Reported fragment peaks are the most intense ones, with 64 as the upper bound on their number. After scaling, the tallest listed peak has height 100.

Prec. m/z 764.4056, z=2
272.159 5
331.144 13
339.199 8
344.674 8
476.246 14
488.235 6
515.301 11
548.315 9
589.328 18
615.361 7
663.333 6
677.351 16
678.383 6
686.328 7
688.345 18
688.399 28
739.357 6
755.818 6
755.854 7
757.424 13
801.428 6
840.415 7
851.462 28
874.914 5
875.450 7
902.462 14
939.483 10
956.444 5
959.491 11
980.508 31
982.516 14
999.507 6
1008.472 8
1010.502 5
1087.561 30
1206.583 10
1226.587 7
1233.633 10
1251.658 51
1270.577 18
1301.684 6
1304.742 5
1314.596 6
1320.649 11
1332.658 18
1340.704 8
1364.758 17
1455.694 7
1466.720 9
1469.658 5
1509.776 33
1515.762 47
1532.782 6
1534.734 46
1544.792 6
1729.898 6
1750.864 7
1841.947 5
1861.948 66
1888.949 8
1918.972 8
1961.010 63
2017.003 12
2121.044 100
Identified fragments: y4 (476.246); y5 +I (589.328); y6 +V (688.399); y7 +Y (851.462); y8 +E (980.508); y10 +GK(+86.04) (1251.658); b5 (677.351); b6 +Y (840.415); b7 +V (939.483)
Candidate sequences:
1. YLGK(+86.04)EYVIATER, probability 0.90
Elemental formula: C70H110N16O22 | Monoisotopic mass: 1526.7981 Da | Share of listed intensity explained: 20% | Source protein: Lactotransferrin (Ltf, P08071) | Protein positions: 678-689 | Species: Mus musculus | Precursor neutral mass: 1526.797 Da

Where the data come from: Sample organism: Mus musculus. Sample details: material: kidney. The proteins had been digested by trypsin. Instrument = timsTOF Pro. Charge deconvolution was applied to those fragments whose charge was readable.